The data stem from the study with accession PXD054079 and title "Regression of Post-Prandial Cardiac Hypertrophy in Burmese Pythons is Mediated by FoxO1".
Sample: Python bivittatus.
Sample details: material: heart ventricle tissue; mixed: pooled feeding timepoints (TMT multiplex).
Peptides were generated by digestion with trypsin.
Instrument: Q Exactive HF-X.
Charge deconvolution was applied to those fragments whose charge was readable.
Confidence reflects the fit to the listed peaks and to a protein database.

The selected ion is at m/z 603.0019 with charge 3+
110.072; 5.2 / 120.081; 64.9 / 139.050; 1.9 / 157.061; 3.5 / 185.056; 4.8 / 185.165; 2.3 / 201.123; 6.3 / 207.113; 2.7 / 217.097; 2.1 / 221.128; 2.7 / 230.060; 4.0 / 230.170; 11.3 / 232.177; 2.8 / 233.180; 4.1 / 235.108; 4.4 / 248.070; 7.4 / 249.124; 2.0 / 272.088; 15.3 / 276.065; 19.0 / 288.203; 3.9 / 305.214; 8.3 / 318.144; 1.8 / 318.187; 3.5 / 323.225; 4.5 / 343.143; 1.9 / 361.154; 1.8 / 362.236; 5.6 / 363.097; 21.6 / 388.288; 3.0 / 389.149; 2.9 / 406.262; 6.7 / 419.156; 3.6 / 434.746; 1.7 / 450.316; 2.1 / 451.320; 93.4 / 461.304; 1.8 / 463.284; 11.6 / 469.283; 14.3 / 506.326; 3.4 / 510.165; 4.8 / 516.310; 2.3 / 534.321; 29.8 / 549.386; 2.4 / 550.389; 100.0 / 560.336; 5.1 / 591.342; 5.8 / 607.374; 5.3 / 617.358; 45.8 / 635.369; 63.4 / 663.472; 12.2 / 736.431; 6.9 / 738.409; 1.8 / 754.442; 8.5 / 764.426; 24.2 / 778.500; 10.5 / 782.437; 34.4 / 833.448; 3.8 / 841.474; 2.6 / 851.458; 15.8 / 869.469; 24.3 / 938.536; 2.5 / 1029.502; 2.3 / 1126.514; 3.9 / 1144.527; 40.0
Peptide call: (+304.21)-GTATFSC(+57.02)DIVK(+304.21) - confident
Modified residues: a TMTpro tag on the N-terminus, carbamidomethylation on C7 and a TMTpro tag on K11
Intensity explained: 84%
Backbone bonds with an ion: 10 of 10
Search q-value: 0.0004
Order not shown by the fragments: none
Assignments: 451.32 y1; 550.39 y2; 663.47 y3; 778.50 y4; 938.54 y5; 362.24 b1; 463.28 b2; 534.32 b3; 635.37 b4; 782.44 b5; 869.47 b6; 1029.50 b7; 1144.53 b8; 516.31 b3-18; 617.36 b4-18; 764.43 b5-18; 851.46 b6-18; 1126.51 b8-18; 506.33 a3; 607.37 a4; 754.44 a5; 841.47 a6; 207.11 int FS-28; 217.10 int FS-18; 221.13 int TF-28; 230.06 int SC(+57.02)-18; 235.11 int FS; 248.07 int SC(+57.02); 249.12 int TF; 276.07 int C(+57.02)D; 363.10 int SC(+57.02)D; 389.15 int C(+57.02)DI; 510.17 int FSC(+57.02)D; 120.08 immonium F; 305.21 tag ion